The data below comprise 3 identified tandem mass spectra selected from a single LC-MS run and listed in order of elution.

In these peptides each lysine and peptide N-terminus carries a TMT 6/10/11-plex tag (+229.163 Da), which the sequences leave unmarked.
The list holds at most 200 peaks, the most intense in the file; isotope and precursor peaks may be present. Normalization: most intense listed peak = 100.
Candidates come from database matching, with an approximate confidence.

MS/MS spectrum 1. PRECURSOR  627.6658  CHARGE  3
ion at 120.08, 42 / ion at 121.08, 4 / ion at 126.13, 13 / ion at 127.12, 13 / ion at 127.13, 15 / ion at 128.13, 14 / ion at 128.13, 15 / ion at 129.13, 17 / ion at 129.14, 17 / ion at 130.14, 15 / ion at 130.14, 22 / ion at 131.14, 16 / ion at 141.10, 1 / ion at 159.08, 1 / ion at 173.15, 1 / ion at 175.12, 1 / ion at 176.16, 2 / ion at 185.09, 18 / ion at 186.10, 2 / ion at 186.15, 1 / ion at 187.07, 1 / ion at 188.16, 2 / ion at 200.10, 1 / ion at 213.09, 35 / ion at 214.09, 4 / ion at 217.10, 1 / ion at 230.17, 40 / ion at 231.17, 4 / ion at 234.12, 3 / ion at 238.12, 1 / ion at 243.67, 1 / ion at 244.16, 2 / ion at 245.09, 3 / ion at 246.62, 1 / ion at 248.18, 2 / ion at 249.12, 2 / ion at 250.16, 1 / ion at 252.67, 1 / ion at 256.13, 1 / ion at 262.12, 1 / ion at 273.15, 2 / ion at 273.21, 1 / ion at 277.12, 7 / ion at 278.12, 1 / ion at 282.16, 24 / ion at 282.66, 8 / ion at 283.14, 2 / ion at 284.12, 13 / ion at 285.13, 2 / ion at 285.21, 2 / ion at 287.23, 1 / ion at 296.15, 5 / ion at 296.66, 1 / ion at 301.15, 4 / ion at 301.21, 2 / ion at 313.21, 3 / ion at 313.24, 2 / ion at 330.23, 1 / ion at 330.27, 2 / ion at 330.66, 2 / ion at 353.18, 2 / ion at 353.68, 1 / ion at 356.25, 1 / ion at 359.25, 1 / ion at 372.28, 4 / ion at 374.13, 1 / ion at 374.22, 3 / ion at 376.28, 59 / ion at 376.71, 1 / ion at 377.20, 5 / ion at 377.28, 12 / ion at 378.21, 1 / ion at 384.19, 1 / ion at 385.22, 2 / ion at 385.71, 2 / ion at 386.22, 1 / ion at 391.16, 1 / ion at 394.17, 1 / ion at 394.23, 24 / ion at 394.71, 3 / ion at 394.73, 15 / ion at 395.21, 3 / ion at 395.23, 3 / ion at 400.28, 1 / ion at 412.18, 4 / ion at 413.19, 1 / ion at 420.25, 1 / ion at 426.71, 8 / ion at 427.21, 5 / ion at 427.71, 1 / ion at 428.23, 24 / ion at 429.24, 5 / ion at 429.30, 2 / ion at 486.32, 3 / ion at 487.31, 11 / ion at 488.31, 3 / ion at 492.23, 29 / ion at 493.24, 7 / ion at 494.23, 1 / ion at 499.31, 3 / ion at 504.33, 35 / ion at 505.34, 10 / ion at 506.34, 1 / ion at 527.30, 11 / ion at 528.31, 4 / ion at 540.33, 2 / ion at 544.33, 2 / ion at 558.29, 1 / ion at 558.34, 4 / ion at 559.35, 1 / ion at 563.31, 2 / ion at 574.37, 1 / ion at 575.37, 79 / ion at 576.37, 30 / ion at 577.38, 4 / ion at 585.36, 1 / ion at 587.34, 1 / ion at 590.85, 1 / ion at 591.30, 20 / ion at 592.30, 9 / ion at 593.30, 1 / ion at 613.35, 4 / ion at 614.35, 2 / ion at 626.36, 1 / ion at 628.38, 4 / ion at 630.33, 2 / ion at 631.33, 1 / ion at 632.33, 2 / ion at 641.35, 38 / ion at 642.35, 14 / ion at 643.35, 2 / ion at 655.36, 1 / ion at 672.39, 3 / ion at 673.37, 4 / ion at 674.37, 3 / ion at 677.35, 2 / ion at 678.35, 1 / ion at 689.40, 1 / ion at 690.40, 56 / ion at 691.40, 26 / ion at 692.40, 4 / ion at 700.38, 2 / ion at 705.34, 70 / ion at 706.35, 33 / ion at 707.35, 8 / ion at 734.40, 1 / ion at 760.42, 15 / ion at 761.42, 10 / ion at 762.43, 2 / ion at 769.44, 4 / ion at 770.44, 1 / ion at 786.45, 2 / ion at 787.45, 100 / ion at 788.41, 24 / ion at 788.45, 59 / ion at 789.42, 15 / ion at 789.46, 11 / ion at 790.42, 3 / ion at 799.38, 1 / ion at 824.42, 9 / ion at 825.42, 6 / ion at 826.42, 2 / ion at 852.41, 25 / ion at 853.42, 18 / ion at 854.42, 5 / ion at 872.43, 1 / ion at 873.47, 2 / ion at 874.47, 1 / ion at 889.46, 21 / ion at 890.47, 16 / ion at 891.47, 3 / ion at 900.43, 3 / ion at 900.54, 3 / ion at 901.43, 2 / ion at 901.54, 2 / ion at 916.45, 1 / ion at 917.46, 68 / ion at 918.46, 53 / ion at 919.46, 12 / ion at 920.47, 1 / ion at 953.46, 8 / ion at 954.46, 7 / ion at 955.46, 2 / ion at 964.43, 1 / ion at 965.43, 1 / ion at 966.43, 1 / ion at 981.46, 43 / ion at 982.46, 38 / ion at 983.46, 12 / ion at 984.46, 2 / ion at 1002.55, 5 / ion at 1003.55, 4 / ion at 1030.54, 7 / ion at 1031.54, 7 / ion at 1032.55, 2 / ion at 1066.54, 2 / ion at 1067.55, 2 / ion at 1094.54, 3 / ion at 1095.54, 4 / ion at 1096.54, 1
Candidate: M(ox)DVNFEIPDAQK (0.99)
Mass error: +0.0 ppm
Protein's organism: Drosophila melanogaster
Explained peaks:
  376.28 y1
  504.33 y2
  252.67 y2++
  575.37 y3
  690.40 y4
  787.45 y5
  394.23 y5++
  900.54 y6
  377.20 b1
  492.23 b2
  591.30 b3
  705.34 b4
  852.41 b5
  981.46 b6
  1094.54 b7
  359.25 y1-NH3
  486.32 y2-H2O
  487.31 y2-NH3
  244.16 y2-NH3++
  558.34 y3-NH3
  672.39 y4-H2O
  673.37 y4-NH3
  769.44 y5-H2O
  385.22 y5-H2O++
  385.71 y5-NH3++
  428.23 b2-CH4SO
  527.30 b3-CH4SO
  641.35 b4-CH4SO
  788.41 b5-CH4SO
  917.46 b6-CH4SO
  964.43 b6-NH3
  1030.54 b7-CH4SO
  563.31 a3
  677.35 a4
  824.42 a5
  953.46 a6
  1066.54 a7
  159.08 internal DA-CO
  185.09 internal PD-CO
  187.07 internal DA
  200.10 internal AQ
  213.09 internal PD
  234.12 internal NF-CO
  249.12 internal FE-CO
  262.12 internal NF
  277.12 internal FE
  284.12 internal PDA
  391.16 internal NFE
  412.18 internal PDAQ
  120.08 imm F
  230.17 whole tag
  126.13 tag reporter
  127.12 tag reporter
  127.13 tag reporter
  128.13 tag reporter
  128.13 tag reporter
  129.13 tag reporter
  129.14 tag reporter
  130.14 tag reporter
  130.14 tag reporter
  131.14 tag reporter
  121.08 imm F isotope
  186.10 internal PD-CO isotope
  214.09 internal PD isotope
  231.17 whole tag isotope
  278.12 internal FE isotope
  285.13 internal PDA isotope
  377.28 y1 isotope
  378.21 b1 isotope
  386.22 y5-NH3++ isotope
  394.73 y5++ isotope
  395.23 y5++ 2nd isotope
  413.19 internal PDAQ isotope
  429.24 b2-CH4SO isotope
  488.31 y2-NH3 isotope
  493.24 b2 isotope
  505.34 y2 isotope
  506.34 y2 2nd isotope
  528.31 b3-CH4SO isotope
  559.35 y3-NH3 isotope
  576.37 y3 isotope
  577.38 y3 2nd isotope
  592.30 b3 isotope
  642.35 b4-CH4SO isotope
  643.35 b4-CH4SO 2nd isotope
  674.37 y4-NH3 isotope
  678.35 a4 isotope
  691.40 y4 isotope
  692.40 y4 2nd isotope
  706.35 b4 isotope
  707.35 b4 2nd isotope
  770.44 y5-H2O isotope
  788.45 y5 isotope
  789.42 b5-CH4SO isotope
  789.46 y5 2nd isotope
  790.42 b5-CH4SO 2nd isotope
  825.42 a5 isotope
  826.42 a5 2nd isotope
  853.42 b5 isotope
  854.42 b5 2nd isotope
  901.54 y6 isotope
  918.46 b6-CH4SO isotope
  919.46 b6-CH4SO 2nd isotope
  920.47 b6-CH4SO 3rd isotope
  954.46 a6 isotope
  955.46 a6 2nd isotope
  965.43 b6-NH3 isotope
  966.43 b6-NH3 2nd isotope
  982.46 b6 isotope
  983.46 b6 2nd isotope
  984.46 b6 3rd isotope
  1031.54 b7-CH4SO isotope
  1032.55 b7-CH4SO 2nd isotope
  1067.55 a7 isotope
  1095.54 b7 isotope
  1096.54 b7 2nd isotope

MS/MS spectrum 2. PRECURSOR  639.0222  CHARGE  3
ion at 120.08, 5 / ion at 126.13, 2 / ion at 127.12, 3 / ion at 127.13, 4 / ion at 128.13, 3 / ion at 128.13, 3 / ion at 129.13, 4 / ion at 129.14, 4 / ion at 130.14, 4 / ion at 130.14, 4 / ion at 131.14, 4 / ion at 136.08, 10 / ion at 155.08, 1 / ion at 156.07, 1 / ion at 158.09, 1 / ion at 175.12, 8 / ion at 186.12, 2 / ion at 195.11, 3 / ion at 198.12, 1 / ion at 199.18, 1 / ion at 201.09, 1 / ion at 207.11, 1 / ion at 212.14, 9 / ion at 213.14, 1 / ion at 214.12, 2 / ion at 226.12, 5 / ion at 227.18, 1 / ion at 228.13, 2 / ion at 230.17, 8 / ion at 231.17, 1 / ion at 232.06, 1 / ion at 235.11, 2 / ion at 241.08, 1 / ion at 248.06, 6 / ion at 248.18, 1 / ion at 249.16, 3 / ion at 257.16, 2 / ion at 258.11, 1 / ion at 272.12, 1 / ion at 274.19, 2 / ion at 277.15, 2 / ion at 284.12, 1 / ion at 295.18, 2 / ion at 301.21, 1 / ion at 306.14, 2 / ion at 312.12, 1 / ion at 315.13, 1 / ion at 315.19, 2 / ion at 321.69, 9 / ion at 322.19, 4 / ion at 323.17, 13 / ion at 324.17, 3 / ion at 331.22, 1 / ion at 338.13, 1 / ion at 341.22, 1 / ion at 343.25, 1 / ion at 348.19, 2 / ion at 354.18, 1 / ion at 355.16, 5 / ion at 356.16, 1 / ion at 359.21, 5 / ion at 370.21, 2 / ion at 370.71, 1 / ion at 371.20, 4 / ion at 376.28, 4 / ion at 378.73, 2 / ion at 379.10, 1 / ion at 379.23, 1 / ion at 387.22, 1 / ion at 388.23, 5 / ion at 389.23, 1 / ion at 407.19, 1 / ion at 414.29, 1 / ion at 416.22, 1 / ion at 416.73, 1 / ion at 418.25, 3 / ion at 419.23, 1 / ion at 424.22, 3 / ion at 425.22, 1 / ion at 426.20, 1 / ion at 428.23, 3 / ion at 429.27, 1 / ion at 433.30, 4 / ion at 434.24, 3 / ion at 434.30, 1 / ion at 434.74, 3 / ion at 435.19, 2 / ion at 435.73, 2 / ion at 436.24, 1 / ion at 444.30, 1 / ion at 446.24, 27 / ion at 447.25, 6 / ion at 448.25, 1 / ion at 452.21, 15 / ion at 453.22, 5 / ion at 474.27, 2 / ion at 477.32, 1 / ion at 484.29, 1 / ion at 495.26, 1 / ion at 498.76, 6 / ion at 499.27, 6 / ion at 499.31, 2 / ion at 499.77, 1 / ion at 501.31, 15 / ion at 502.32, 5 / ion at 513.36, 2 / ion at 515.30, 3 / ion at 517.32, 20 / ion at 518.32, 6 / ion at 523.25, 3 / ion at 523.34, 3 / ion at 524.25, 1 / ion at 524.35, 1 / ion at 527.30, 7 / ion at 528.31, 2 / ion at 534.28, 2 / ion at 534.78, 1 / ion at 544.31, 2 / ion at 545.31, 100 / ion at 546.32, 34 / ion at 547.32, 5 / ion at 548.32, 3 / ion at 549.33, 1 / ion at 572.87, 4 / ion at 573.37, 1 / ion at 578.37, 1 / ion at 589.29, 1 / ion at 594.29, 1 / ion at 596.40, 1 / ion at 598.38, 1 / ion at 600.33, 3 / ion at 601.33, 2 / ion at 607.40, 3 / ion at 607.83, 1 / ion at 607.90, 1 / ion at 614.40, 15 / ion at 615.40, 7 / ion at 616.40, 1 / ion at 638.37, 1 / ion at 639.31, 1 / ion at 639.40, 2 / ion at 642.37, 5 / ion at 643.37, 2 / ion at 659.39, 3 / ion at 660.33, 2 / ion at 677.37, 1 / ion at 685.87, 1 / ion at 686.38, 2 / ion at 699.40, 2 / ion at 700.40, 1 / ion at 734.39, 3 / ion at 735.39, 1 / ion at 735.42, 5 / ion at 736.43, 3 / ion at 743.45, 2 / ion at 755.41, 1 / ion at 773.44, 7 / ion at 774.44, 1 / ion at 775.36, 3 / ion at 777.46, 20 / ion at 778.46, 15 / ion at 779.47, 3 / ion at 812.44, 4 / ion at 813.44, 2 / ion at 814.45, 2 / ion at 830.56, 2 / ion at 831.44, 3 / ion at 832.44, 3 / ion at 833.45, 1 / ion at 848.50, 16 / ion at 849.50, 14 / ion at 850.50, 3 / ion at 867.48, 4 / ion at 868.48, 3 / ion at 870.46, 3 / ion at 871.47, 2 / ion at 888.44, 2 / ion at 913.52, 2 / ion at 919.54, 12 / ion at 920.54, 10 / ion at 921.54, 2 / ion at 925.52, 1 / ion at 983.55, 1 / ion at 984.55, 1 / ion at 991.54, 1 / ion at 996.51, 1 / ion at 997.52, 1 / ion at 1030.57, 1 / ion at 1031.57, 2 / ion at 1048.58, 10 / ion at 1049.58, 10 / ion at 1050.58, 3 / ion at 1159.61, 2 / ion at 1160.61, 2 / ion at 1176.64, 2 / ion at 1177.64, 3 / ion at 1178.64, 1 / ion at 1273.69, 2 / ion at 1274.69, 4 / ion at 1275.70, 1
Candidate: ESVPPQEAAYIINVR (0.99)
Mass error: +1.8 ppm
Protein's organism: Drosophila melanogaster
Explained peaks:
  175.12 y1
  274.19 y2
  388.23 y3
  501.31 y4
  614.40 y5
  777.46 y6
  848.50 y7
  919.54 y8
  1048.58 y9
  1176.64 y10
  1273.69 y11
  685.87 y12++
  359.21 b1
  446.24 b2
  545.31 b3
  642.37 b4
  867.48 b6
  996.51 b7
  158.09 y1-NH3
  257.16 y2-NH3
  371.20 y3-NH3
  484.29 y4-NH3
  1030.57 y9-H2O
  1159.61 y10-NH3
  677.37 y12-NH3++
  428.23 b2-H2O
  527.30 b3-H2O
  331.22 a1
  418.25 a2
  517.32 a3
  186.12 internal NV-CO
  195.11 internal PP
  198.12 internal PQ-CO
  199.18 internal II-CO
  201.09 internal EA
  207.11 internal AY-CO
  214.12 internal NV
  226.12 internal PQ
  227.18 internal II
  228.13 internal IN
  235.11 internal AY
  249.16 internal YI-CO
  258.11 internal QE
  272.12 internal EAA
  277.15 internal YI
  306.14 internal AAY
  323.17 internal PPQ
  341.22 internal IIN
  348.19 internal AYI
  355.16 internal PQE
  419.23 internal AAYI
  426.20 internal PQEA
  435.19 internal EAAY
  452.21 internal PPQE
  523.25 internal PPQEA
  594.29 internal PPQEAA
  136.08 imm Y
  230.17 whole tag
  126.13 tag reporter
  127.12 tag reporter
  127.13 tag reporter
  128.13 tag reporter
  128.13 tag reporter
  129.13 tag reporter
  129.14 tag reporter
  130.14 tag reporter
  130.14 tag reporter
  131.14 tag reporter
  231.17 whole tag isotope
  324.17 internal PPQ isotope
  356.16 internal PQE isotope
  389.23 y3 isotope
  447.25 b2 isotope
  448.25 b2 2nd isotope
  453.22 internal PPQE isotope
  502.32 y4 isotope
  518.32 a3 isotope
  524.25 internal PPQEA isotope
  528.31 b3-H2O isotope
  546.32 b3 isotope
  547.32 b3 2nd isotope
  548.32 b3 3rd isotope
  615.40 y5 isotope
  616.40 y5 2nd isotope
  643.37 b4 isotope
  778.46 y6 isotope
  779.47 y6 2nd isotope
  849.50 y7 isotope
  850.50 y7 2nd isotope
  868.48 b6 isotope
  920.54 y8 isotope
  921.54 y8 2nd isotope
  997.52 b7 isotope
  1031.57 y9-H2O isotope
  1049.58 y9 isotope
  1050.58 y9 2nd isotope
  1160.61 y10-NH3 isotope
  1177.64 y10 isotope
  1178.64 y10 2nd isotope

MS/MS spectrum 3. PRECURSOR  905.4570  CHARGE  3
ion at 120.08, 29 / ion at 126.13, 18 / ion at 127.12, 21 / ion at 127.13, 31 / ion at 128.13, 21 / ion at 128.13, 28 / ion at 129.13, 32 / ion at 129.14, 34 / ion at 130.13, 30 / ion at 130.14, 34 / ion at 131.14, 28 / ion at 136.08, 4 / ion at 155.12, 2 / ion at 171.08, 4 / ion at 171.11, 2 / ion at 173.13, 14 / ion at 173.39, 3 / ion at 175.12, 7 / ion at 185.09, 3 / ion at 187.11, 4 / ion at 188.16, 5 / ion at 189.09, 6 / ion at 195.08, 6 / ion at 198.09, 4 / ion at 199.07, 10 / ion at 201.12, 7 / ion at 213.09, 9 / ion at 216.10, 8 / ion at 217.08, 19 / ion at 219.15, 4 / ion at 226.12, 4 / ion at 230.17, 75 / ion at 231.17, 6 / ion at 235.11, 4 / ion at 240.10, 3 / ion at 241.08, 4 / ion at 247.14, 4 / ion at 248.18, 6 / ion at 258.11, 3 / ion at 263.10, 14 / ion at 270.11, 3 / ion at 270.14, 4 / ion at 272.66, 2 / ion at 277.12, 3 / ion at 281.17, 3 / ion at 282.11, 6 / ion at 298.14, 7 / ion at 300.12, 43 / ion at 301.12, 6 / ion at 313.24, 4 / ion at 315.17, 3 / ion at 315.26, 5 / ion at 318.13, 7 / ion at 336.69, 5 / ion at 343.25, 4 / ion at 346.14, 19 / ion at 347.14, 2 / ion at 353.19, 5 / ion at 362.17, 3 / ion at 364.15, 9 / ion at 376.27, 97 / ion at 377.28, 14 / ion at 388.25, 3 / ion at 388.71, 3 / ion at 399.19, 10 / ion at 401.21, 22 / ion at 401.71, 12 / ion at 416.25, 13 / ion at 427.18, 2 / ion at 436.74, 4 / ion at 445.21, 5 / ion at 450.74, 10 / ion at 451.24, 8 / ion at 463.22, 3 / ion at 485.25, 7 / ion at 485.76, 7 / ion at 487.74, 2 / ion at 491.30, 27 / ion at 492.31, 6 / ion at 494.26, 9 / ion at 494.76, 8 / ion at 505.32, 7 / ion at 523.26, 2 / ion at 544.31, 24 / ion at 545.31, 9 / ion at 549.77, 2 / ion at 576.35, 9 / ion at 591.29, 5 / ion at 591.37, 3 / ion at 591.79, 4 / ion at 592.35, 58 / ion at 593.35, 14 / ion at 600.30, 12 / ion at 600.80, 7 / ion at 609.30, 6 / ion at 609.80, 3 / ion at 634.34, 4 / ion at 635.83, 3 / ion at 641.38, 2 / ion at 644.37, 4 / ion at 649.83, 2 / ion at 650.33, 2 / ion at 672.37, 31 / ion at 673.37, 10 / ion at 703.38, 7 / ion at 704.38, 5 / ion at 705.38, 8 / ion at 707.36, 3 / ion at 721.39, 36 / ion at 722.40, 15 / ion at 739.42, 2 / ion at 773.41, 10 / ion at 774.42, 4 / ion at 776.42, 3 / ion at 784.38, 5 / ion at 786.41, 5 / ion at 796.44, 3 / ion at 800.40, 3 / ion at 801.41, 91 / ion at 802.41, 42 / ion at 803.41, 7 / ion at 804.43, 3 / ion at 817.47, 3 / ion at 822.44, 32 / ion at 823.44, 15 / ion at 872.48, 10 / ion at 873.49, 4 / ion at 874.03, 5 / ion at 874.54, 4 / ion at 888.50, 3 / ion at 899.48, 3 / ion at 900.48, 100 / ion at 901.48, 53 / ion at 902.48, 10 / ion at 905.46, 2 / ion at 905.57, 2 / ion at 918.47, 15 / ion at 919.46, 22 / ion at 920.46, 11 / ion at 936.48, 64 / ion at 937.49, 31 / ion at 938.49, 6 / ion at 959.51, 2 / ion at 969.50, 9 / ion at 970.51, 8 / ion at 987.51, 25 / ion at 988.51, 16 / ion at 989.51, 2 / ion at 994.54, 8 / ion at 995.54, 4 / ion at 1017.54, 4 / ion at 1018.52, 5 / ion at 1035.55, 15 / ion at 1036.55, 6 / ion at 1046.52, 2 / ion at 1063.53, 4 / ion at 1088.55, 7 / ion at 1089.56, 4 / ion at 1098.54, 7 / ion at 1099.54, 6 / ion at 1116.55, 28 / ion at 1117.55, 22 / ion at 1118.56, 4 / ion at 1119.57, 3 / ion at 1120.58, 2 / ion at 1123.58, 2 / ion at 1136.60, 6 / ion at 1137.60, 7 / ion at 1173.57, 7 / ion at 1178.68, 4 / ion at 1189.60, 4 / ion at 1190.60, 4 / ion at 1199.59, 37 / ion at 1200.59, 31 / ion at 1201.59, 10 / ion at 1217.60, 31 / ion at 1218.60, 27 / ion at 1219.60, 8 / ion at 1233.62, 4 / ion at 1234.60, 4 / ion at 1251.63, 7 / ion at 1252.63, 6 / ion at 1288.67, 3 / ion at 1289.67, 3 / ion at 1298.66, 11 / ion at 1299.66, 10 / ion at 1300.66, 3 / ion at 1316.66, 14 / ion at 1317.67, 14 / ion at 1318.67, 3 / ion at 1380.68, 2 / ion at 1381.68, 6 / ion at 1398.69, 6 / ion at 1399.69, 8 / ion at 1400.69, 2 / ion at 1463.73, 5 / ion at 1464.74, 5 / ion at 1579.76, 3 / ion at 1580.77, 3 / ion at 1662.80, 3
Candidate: WQQEVSETVFDTVNTETDK (0.99)
Mass error: +0.1 ppm
Protein's organism: Drosophila melanogaster
Explained peaks:
  376.27 y1
  491.30 y2
  592.35 y3
  721.39 y4
  822.44 y5
  936.48 y6
  1035.55 y7
  1136.60 y8
  1251.63 y9
  1398.69 y10
  416.25 b1
  544.31 b2
  672.37 b3
  801.41 b4
  900.48 b5
  987.51 b6
  1116.55 b7
  1217.60 b8
  1316.66 b9
  1463.73 b10
  703.38 y4-H2O
  804.43 y5-H2O
  918.47 y6-H2O
  919.46 y6-NH3
  1017.54 y7-H2O
  1018.52 y7-NH3
  1233.62 y9-H2O
  1234.60 y9-NH3
  1380.68 y10-H2O
  784.38 b4-NH3
  969.50 b6-H2O
  1098.54 b7-H2O
  1199.59 b8-H2O
  1298.66 b9-H2O
  388.25 a1
  644.37 a3
  773.41 a4
  872.48 a5
  959.51 a6
  1088.55 a7
  1189.60 a8
  1288.67 a9
  905.46 prec+++
  173.13 internal TV-CO
  187.11 internal VS
  189.09 internal SE-CO
  198.09 internal NT-H2O
  199.07 internal SE-H2O
  201.12 internal TV
  216.10 internal NT
  217.08 internal SE
  219.15 internal VF-CO
  235.11 internal FD-CO
  240.10 internal QE-H2O
  247.14 internal VF
  258.11 internal QE
  263.10 internal FD
  300.12 internal SET-H2O
  315.17 internal TVN
  318.13 internal SET
  346.14 internal FDT-H2O
  362.17 internal VFD
  364.15 internal FDT
  463.22 internal TVFD
  120.08 imm F
  230.17 whole tag
  126.13 tag reporter
  127.12 tag reporter
  127.13 tag reporter
  128.13 tag reporter
  128.13 tag reporter
  129.13 tag reporter
  129.14 tag reporter
  130.13 tag reporter
  130.14 tag reporter
  131.14 tag reporter
  231.17 whole tag isotope
  301.12 internal SET-H2O isotope
  347.14 internal FDT-H2O isotope
  377.28 y1 isotope
  492.31 y2 isotope
  545.31 b2 isotope
  593.35 y3 isotope
  673.37 b3 isotope
  704.38 y4-H2O isotope
  722.40 y4 isotope
  774.42 a4 isotope
  802.41 b4 isotope
  803.41 b4 2nd isotope
  823.44 y5 isotope
  873.49 a5 isotope
  901.48 b5 isotope
  902.48 b5 2nd isotope
  920.46 y6-NH3 isotope
  937.49 y6 isotope
  938.49 y6 2nd isotope
  970.51 b6-H2O isotope
  988.51 b6 isotope
  989.51 b6 2nd isotope
  1036.55 y7 isotope
  1089.56 a7 isotope
  1099.54 b7-H2O isotope
  1117.55 b7 isotope
  1118.56 b7 2nd isotope
  1119.57 b7 3rd isotope
  1137.60 y8 isotope
  1190.60 a8 isotope
  1200.59 b8-H2O isotope
  1201.59 b8-H2O 2nd isotope
  1218.60 b8 isotope
  1219.60 b8 2nd isotope
  1252.63 y9 isotope
  1289.67 a9 isotope
  1299.66 b9-H2O isotope
  1300.66 b9-H2O 2nd isotope
  1317.67 b9 isotope
  1318.67 b9 2nd isotope
  1399.69 y10 isotope
  1400.69 y10 2nd isotope
  1464.74 b10 isotope

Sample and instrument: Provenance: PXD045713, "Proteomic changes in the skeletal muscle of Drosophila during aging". Taxonomy: Drosophila melanogaster. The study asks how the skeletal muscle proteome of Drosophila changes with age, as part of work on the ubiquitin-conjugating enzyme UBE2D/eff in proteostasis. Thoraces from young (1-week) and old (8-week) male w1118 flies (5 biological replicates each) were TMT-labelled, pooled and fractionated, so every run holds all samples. Conditions of this sample: run type: fraction series; strain: w1118; material: thorax (skeletal muscle), male; mixed conditions: age 1 week and 8 weeks; fraction: 10. Proteins were cut into peptides with trypsin. Fragmentation: HCD; instrument: Orbitrap Fusion.